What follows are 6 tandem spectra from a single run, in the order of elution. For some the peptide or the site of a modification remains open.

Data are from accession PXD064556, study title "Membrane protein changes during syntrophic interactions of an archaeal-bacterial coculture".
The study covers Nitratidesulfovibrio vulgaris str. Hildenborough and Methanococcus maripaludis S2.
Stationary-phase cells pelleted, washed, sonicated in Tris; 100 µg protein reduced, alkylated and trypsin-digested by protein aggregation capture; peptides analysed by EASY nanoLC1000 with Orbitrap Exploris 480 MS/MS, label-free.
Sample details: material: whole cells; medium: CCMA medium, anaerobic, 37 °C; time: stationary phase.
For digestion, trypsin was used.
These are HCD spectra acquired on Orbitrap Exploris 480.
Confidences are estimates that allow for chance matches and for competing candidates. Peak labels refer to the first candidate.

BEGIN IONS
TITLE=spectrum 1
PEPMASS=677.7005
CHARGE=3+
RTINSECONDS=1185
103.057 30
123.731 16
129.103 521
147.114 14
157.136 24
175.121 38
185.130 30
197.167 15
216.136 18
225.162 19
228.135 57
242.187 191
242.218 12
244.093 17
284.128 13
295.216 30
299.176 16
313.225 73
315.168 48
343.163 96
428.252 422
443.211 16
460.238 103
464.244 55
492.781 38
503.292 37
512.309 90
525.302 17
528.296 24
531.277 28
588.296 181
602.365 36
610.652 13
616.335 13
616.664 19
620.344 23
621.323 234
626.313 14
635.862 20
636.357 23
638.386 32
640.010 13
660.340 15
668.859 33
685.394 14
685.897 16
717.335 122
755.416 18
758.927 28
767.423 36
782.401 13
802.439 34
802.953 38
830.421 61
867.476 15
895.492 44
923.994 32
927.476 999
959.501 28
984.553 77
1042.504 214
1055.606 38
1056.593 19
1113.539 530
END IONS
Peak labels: 175.12 [y1]; 503.29 [y4]; 602.37 [y5]; 984.55 [y9]; 492.78 [y9²⁺]; 528.30 [y10²⁺]; 635.86 [y12²⁺]; 685.39 [y13²⁺]; 758.93 [y14²⁺]; 802.44 [y15²⁺]; 923.99 [y17²⁺]; 959.50 [y18²⁺]; 640.01 [y18³⁺]; 185.13 [b2]; 299.18 [b3]; 830.42 [b8-H2O]; 157.14 [a2]; 685.90 [y13²⁺ 13C]
Putative peptide: LANESFVSKAPADVVAKER - high, 90%
Mods: none | Precursor mass error: +0.0 ppm | Bond coverage: 12 of 18 | Organism: Nitratidesulfovibrio vulgaris
Likely interfering peptide: LKADPLEGAPMGR, 2+, precursor 677.86. Ions: 242.19 [b2]; 313.23 [b3]; 428.25 [b4]; 460.24 [y4]; 525.30 [b5]; 531.28 [y5]; 588.30 [y6]; 638.39 [b6]; 717.34 [y7]; 895.49 [b9]; 927.48 [y9]; 1042.50 [y10]; 1113.54 [y11]

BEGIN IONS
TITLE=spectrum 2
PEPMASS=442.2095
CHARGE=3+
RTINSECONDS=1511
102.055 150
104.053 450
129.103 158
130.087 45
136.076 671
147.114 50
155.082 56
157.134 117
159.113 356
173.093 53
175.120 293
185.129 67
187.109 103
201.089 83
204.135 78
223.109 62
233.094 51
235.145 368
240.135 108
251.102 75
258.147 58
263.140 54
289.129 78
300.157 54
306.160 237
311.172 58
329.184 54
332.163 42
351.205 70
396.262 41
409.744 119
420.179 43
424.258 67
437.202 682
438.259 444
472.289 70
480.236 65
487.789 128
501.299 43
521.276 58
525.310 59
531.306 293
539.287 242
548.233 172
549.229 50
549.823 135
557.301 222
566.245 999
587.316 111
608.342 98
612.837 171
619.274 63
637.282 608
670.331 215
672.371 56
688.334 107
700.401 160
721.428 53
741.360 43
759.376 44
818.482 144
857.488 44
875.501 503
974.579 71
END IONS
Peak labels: 175.12 [y1]; 306.16 [y2]; 437.20 [y3]; 566.25 [y4]; 637.28 [y5]; 258.15 [b2]; 329.18 [b3]; 557.30 [b5]; 688.33 [b6]; 759.38 [b7]; 420.18 [y3-NH3]; 548.23 [y4-H2O]; 619.27 [y5-H2O]; 240.14 [b2-H2O]; 311.17 [b3-H2O]; 424.26 [b4-H2O]; 539.29 [b5-H2O]; 670.33 [b6-H2O]; 741.36 [b7-H2O]; 102.06 [a1]; 157.13 [internal AL-CO]; 173.09 [internal AE-CO]; 185.13 [internal AL]; 201.09 [internal AE]; 300.16 [internal ALD]; 104.05 [imm(M)]
Putative peptide: EKALDMAEMMR - very high, 99%
Mods: none | Precursor mass error: +6.1 ppm | Bond coverage: 8 of 10 | Organism: Methanococcus maripaludis
Likely interfering peptide: VYSVGPLKEFGK, 3+, precursor 441.92. Ions: 147.11 [y1]; 204.14 [y2]; 263.14 [b2]; 351.21 [y3]; 608.34 [y5]; 721.43 [y6]; 818.48 [y7]; 875.50 [y8]

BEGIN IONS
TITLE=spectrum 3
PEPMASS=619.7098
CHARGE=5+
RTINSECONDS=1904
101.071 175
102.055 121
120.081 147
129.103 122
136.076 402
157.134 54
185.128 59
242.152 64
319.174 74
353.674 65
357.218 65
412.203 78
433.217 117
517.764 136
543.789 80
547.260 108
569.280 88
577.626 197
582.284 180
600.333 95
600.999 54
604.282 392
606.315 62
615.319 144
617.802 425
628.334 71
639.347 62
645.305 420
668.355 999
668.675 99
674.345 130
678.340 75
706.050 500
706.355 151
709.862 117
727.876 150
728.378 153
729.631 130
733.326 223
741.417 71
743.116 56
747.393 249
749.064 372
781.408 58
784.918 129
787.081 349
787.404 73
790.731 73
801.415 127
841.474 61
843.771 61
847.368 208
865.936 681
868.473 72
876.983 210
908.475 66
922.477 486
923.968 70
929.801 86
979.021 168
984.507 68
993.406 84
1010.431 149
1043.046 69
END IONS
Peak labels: 319.17 [y3]; 433.22 [y4]; 547.26 [y5]; 604.28 [y6]; 733.33 [y7]; 847.37 [y8]; 1010.43 [y9]; 645.31 [b5]; 678.34 [b11²⁺]; 727.88 [b12²⁺]; 801.42 [b13²⁺]; 865.94 [b14²⁺]; 577.63 [b14³⁺]; 922.48 [b15²⁺]; 615.32 [b15³⁺]; 979.02 [b16²⁺]; 1043.05 [b17²⁺]; 993.41 [y9-NH3]; 242.15 [internal LQ]; 101.07 [imm(Q)]; 102.06 [imm(E)]; 120.08 [imm(F)]; 136.08 [imm(Y)]; 728.38 [b12²⁺ 13C]
Putative peptide: MLREDPKRAEEVFELLQYNEGNNSGR - very high, 99%
Mods: none | Precursor mass error: +6.1 ppm | Bond coverage: 14 of 25 | Organism: Nitratidesulfovibrio vulgaris

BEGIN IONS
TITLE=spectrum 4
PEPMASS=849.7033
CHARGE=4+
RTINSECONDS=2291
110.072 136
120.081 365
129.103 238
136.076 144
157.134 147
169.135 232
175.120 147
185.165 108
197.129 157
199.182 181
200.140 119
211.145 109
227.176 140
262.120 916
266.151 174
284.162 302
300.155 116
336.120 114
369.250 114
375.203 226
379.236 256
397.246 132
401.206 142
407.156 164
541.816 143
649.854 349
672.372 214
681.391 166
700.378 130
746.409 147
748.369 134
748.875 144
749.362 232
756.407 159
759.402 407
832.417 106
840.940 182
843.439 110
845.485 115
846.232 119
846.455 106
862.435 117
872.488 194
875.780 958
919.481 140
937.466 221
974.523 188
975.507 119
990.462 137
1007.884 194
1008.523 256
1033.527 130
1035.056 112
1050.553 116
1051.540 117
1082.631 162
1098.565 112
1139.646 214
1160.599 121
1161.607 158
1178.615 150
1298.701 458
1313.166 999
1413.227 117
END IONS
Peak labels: 175.12 [y1]; 748.37 [y13²⁺]; 919.48 [y16²⁺]; 1033.53 [y18²⁺]; 843.44 [y22³⁺]; 1313.17 [y23²⁺]; 875.78 [y23³⁺]; 1413.23 [y25²⁺]; 975.51 [y26³⁺]; 262.12 [b2]; 375.20 [b3]; 266.15 [internal PVS-H2O]; 284.16 [internal PVS]; 397.25 [internal LPVS]; 110.07 [imm(H)]; 120.08 [imm(F)]; 136.08 [imm(Y)]; 748.88 [y13²⁺ 13C]
Putative peptide: FNLPVSIPGYLEEVTLKPGRESLHQTDEAR - high, 90%
Mods: none | Precursor mass error: +9.4 ppm | Bond coverage: 10 of 29 | Organism: Nitratidesulfovibrio vulgaris

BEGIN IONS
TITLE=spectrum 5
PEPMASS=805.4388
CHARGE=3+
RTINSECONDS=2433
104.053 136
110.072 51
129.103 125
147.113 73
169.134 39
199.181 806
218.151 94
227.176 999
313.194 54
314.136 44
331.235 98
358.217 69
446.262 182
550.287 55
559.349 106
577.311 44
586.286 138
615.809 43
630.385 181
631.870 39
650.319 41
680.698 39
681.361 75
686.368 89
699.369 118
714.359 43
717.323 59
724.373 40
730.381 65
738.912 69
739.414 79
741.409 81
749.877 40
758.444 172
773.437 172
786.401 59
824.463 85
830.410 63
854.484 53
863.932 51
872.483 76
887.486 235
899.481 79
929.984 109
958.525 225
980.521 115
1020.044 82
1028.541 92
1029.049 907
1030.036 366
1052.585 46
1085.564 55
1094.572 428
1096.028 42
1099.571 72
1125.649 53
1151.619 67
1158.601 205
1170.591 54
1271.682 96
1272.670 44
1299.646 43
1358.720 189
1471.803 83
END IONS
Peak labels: 147.11 [y1]; 218.15 [y2]; 331.24 [y3]; 446.26 [y4]; 559.35 [y5]; 630.39 [y6]; 758.44 [y7]; 887.49 [y8]; 958.53 [y9]; 1158.60 [y11]; 1271.68 [y12]; 1358.72 [y13]; 1471.80 [y14]; 872.48 [y17²⁺]; 980.52 [y19²⁺]; 1029.05 [y20²⁺]; 686.37 [y20³⁺]; 1094.57 [y21²⁺]; 227.18 [b2]; 358.22 [b3]; 129.10 [y1-H2O]; 1020.04 [y20-H2O²⁺]; 1085.56 [y21-H2O²⁺]; 199.18 [a2]; 314.14 [internal PTD]; 586.29 [internal PTDGSK]; 104.05 [imm(M)]
Putative peptide: IIMPTDGSKISIEAAEQAIDLAK - very high, 99%
Mods: none | Precursor mass error: +7.1 ppm | Bond coverage: 17 of 22 | Organism: Methanococcus maripaludis

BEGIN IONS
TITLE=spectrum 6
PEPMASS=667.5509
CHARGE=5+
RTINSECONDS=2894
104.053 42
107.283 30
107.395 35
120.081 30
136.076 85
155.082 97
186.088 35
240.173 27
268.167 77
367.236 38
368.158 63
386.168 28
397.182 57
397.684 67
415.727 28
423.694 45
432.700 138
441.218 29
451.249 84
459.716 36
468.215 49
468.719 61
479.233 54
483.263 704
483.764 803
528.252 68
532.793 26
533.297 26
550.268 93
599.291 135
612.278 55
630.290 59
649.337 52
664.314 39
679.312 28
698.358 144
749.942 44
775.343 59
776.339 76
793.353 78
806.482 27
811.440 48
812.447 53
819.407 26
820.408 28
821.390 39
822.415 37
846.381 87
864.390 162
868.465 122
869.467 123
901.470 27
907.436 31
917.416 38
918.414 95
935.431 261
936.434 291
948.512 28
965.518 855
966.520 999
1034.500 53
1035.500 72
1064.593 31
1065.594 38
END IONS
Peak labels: 415.73 [y8²⁺]; 901.47 [y9]; 451.25 [y9²⁺]; 966.52 [b17²⁺]; 812.45 [y8-H2O]; 104.05 [imm(M)]; 120.08 [imm(F)]
Putative peptide: EVVEDVLREFHHALVTGQEMIAGGQDAVKR - low, 60%; alternatively anything else - low, 40%
Likely interfering peptide: EAANPFYAAVPGIVASYMK, 3+, precursor 667.01. Ions: 386.17 [b4]; 441.22 [y3]; 528.25 [y4]; 630.29 [b6]; 698.36 [y6]; 793.35 [b7]; 811.44 [y7]; 864.39 [b8]; 868.47 [y8]; 935.43 [b9]; 965.52 [y9]; 1034.50 [b10]